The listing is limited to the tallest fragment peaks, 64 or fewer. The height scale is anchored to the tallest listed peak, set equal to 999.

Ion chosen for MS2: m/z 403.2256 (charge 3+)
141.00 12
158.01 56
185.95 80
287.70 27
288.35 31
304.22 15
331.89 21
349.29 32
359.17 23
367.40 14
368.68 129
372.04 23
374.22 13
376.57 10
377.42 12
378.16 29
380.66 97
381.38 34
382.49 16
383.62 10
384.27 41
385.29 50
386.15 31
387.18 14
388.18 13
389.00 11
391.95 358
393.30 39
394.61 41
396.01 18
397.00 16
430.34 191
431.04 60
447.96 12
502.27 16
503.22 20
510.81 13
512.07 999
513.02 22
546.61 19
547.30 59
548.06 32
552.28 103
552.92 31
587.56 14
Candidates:
1. NAYVWTLKGR, probability 0.98
Modifications: none | Molecular formula: C56H86N16O14 | Backbone bonds with an ion: 5 of 9 | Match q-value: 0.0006
Assigned peaks: 185.95: b2, 287.70: y5++, 349.29: b3, 380.66: y6++, 430.34: y7++, 512.07: y8++, 547.30: y9++

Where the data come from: The sample was obtained from Mus musculus. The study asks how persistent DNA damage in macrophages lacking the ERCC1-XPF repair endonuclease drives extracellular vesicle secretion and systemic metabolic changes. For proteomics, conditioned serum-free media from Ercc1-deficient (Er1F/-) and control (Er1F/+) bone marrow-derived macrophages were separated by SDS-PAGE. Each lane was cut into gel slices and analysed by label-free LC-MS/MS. Recorded for this sample: run type: fraction series; material: bone marrow-derived macrophage conditioned medium; medium: serum-free medium; time: 24 hours culture; extract: SDS-PAGE gel slices, in-gel trypsin digest. Protein digestion was performed with trypsin. The instrument in this experiment was LTQ Orbitrap. Fragments were measured at unit resolution, so match them within 0.5 m/z.